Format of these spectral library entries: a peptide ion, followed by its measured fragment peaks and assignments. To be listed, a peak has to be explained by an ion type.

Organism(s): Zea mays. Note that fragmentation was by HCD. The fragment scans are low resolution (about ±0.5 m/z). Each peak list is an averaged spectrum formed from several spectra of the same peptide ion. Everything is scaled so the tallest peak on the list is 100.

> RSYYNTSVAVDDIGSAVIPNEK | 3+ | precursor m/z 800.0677
[136.0,12] = imm. Y
[147.1,10] = y1
[227.2,7] = b2-NH3
[276.1,8] = y2
[373.2,7] = y3-NH3
[393.3,5] = b6++
[469.4,6] = y4-H2O
[470.3,9] = y4-NH3
[477.5,15] = b8-H2O++
[486.4,5] = b8++
[487.3,100] = y4
[488.3,19] = y4 isotope
[521.9,15] = b9++
[570.4,8] = b4
[600.5,18] = y5
[684.4,8] = b5
[686.6,8] = b12++
[699.5,14] = y6
[700.5,6] = y6 isotope
[770.5,8] = y7
[785.4,6] = b6
[850.6,8] = b16++
[854.5,15] = b7-H2O
[857.6,8] = y8
[872.5,16] = b7
[873.5,6] = b7 isotope
[897.5,5] = y9-NH3
[914.6,32] = y9
[915.5,12] = y9 isotope
[943.6,14] = a8
[971.5,36] = b8
[972.6,11] = b8 isotope
[1042.5,34] = b9
[1043.6,14] = b9 isotope
[1141.6,10] = b10
[1256.7,6] = b11
[1257.7,7] = y12
[1258.7,4] = y12 isotope
[1371.7,29] = b12
[1372.7,24] = b12 isotope
Match probability: 0.99

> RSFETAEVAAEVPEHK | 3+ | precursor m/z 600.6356
[147.1,7] = y1
[227.2,4] = b2-NH3
[266.2,10] = y2-H2O
[284.2,19] = y2
[411.4,10] = b7++
[440.9,5] = y8++
[492.4,8] = y4-H2O or a4
[496.3,6] = b9++
[510.3,55] = y4
[511.3,13] = y4 isotope
[520.3,10] = b4
[592.4,7] = y5-NH3
[609.4,19] = y5
[610.4,6] = y5 isotope
[621.4,13] = b5
[622.4,3] = b5 isotope
[692.4,25] = b6
[693.4,11] = b6 isotope
[738.5,16] = y6
[739.4,6] = y6 isotope
[793.5,13] = a7
[809.5,26] = y7
[810.5,13] = y7 isotope
[821.5,100] = b7
[880.5,26] = y8
[881.6,10] = y8 isotope
[920.5,23] = b8
[921.5,9] = b8 isotope
[979.6,6] = y9
[1062.6,5] = b10
[1191.7,7] = b11
Match probability: 0.99